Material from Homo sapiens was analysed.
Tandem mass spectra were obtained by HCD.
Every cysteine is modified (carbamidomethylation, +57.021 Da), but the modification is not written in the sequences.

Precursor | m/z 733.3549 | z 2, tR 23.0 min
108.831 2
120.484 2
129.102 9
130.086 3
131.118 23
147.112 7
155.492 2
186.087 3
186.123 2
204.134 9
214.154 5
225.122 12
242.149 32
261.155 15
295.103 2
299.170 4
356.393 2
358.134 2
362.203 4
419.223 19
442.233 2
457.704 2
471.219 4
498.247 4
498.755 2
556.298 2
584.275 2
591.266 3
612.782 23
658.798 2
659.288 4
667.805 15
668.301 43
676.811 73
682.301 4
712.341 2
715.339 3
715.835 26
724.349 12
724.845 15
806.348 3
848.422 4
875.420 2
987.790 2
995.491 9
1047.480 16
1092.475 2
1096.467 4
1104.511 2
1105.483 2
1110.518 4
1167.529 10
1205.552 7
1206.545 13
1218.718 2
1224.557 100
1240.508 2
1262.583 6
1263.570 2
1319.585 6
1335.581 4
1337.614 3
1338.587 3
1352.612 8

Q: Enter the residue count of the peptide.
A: It contains 15 residues.

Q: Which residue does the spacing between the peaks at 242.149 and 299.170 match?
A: The gap is 57.021, which matches glycine (G), residue mass 57.021.

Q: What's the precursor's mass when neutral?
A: 1464.695 Da, obtained as 2 × (m/z − 1.00728).

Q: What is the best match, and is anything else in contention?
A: IQGGDFTRGDGTGGK 99%

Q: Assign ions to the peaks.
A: {"y1-H2O": 129.102, "y1-NH3": 130.086, "y1": 147.112, "QG internal": 186.087, "y2-H2O": 186.123, "y2": 204.134, "a2": 214.154, "b2-NH3": 225.122, "b2": 242.149, "y3": 261.155, "b3": 299.170, "QGGD internal": 358.134, "y4": 362.203, "y5": 419.223, "b5": 471.219, "y10 2+": 498.247, "y12 2+": 584.275, "y7": 591.266, "y13 2+": 612.782, "y14-H2O 2+": 667.805, "y14-NH3 2+": 668.301, "y14 2+": 676.811, "p-H2O 2+": 724.349, "p-NH3 2+": 724.845, "y9": 848.422, "b8": 875.420, "y10": 995.491, "b10": 1047.480, "b11": 1104.511, "y11": 1110.518, "y12": 1167.529, "b12": 1205.552, "y13-H2O": 1206.545, "y13": 1224.557, "b13": 1262.583, "b14": 1319.585, "y14-NH3": 1335.581, "y14": 1352.612}

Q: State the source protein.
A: Peptidyl-prolyl cis-trans isomerase B (PPIB, P23284), residues 102 to 116.